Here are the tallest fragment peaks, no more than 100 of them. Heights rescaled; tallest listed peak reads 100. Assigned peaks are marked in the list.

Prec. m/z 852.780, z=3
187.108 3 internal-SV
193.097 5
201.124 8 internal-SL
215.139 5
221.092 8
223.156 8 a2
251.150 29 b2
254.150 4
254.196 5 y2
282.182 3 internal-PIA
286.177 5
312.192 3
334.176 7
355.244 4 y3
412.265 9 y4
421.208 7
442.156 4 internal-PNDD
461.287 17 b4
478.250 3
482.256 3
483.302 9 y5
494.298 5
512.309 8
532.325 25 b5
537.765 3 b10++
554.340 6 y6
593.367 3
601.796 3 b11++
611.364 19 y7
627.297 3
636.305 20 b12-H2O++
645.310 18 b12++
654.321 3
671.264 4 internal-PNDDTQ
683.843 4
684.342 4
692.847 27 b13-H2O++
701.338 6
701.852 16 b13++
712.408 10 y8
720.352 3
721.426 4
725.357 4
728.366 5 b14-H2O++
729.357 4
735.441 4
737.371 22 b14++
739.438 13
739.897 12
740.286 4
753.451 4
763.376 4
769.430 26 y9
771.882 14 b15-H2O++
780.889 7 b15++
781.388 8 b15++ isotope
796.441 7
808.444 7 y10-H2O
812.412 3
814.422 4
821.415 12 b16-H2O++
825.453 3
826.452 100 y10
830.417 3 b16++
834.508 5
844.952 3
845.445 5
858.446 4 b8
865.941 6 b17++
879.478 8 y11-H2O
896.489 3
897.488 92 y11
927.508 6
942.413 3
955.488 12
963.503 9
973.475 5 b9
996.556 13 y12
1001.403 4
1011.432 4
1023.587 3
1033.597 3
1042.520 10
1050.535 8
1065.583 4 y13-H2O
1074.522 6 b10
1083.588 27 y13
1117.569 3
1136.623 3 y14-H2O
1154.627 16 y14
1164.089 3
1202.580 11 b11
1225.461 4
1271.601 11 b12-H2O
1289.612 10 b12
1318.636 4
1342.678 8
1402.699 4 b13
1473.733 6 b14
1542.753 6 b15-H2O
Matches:
* HLPIAPNDDTQSLASVAGGTGAAGTVK[+8.0142], 99%
Species: Drosophila melanogaster
Observed mass: 2555.318 Da

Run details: Origin (species): Drosophila melanogaster. Proteolysis was carried out with trypsin. The measurements used Q Exactive Plus as the mass spectrometer and HCD for fragmentation.